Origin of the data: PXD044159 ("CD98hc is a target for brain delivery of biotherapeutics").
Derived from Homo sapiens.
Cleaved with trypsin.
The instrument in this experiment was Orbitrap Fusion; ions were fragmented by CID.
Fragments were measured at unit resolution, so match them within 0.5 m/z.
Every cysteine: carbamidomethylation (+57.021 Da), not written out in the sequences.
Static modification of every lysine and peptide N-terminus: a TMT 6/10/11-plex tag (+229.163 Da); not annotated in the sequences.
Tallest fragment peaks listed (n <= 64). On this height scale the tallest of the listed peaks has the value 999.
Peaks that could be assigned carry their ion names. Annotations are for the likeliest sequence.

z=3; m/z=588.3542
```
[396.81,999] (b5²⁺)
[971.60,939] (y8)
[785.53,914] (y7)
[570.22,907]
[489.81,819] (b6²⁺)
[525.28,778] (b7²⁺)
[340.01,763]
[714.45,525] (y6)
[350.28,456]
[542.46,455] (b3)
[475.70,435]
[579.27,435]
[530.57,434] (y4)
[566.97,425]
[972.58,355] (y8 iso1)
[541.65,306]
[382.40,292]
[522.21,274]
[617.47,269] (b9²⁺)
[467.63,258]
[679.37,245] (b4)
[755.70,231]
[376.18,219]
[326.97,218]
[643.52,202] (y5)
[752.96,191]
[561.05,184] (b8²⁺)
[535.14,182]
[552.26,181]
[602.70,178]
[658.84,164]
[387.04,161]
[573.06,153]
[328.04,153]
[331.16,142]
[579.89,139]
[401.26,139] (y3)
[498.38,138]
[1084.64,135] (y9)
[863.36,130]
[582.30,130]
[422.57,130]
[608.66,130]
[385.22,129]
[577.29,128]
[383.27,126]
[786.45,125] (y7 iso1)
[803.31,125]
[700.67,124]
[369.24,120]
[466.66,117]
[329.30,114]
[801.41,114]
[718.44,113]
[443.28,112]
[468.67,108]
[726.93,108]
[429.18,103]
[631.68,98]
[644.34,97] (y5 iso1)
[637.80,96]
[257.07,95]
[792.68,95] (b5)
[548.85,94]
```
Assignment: AIQHLWAAIEIIR 0.99
Calculated mass: 1762.0457 Da
Bonds covered: 8 of 12
Species: Homo sapiens
Measured neutral mass: 1762.041 Da